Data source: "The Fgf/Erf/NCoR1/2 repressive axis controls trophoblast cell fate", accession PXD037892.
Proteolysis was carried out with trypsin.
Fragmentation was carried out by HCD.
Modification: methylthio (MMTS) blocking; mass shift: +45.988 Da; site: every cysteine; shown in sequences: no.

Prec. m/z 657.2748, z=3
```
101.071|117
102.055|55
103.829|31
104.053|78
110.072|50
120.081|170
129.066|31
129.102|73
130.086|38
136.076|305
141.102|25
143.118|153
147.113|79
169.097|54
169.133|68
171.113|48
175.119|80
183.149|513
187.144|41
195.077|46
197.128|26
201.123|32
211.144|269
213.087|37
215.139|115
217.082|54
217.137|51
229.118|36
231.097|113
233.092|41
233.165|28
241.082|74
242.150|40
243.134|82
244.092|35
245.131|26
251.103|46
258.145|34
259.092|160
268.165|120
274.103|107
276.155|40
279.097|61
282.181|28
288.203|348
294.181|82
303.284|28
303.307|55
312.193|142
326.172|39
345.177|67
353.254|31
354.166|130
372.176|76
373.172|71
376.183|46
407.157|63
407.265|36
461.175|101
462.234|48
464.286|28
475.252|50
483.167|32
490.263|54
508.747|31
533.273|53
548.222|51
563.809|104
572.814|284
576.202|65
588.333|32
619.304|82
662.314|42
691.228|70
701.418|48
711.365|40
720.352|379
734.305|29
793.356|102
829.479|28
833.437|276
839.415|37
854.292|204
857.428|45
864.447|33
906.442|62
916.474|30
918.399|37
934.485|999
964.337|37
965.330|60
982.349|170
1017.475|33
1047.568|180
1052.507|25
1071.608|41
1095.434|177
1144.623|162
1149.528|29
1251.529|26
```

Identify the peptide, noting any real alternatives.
{"EELMSEGVIQYDDHCR": "99%"}

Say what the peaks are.
ion	m/z
y1	175.119
y3	461.175
y4	576.202
y5	691.228
y6	854.292
y7	982.349
y8	1095.434
y8^2+	548.222
y10	1251.529
y12^2+	734.305
b2	259.092
b3	372.176
y7-18	964.337
y7-17	965.330
y7-17^2+	483.167
b2-18	241.082
b3-18	354.166
a1	102.055
a2	231.097
int. SEG	274.103
int. SEGV	373.172
int. QYD	407.157
immonium Q	101.071
immonium M	104.053
immonium H	110.072
immonium Y	136.076
Probable second peptide in the scan: GLPITITESDIR/2 at m/z 657.87, with b2 171.113, b3 268.165, y2 288.203, y4 490.263, y5 619.304, y6 720.352, y7 833.437, y8 934.485, y9 1047.568, y10 1144.623